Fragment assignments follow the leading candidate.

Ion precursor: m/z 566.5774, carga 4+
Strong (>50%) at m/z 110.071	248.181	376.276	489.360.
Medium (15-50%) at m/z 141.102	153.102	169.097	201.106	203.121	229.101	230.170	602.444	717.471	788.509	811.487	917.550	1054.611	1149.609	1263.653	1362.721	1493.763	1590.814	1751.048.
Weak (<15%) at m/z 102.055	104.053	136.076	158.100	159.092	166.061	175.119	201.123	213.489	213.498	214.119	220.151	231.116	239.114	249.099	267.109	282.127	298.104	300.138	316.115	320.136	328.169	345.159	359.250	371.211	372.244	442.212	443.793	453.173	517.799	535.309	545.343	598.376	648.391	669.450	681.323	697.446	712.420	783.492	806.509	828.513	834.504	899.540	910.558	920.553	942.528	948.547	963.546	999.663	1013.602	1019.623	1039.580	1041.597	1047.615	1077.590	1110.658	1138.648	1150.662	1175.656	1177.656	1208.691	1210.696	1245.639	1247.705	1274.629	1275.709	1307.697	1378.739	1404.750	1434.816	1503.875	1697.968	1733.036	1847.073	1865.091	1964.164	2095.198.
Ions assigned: y(1) 376.28; H immonium 110.07; y(2) 489.36; y(5) 788.51; y(3) 602.44; y(4) 717.47; whole tag 230.17; y(6) 917.55; y(7) 1054.61; M immonium 104.05; internal HEAD 453.17; internal PMV 328.17; E immonium 102.06; internal PMVN 442.21; y(6)-18 899.54; y(9) 1210.70; internal MVN 345.16; internal EAD-18 298.10; internal EAD 316.12; y(1)-17 359.25; y(12)-18 1503.88
Top hit: [+229.1629]-APMVNPTLGVHEADLLK[+229.1629] (0.99)
Molecular formula: C96[13C]8H173N23[15N]2O28S
Mass error: -0.3 ppm
Intensity explained: 39%
Species: Homo sapiens
Measured neutral mass: 2262.280 Da

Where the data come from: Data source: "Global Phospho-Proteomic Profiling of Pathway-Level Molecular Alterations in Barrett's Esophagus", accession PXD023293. Organism: Homo sapiens. Recorded for this sample: material: esophageal biopsy; multiplexed: Barrett's esophagus, paired adjacent normal and non-Barrett's control biopsies. Peptides were generated by digestion with trypsin. Tandem mass spectra were obtained on Q Exactive HF-X. Fragment m/z values are singly charged equivalents where a charge could be assigned, and as recorded otherwise.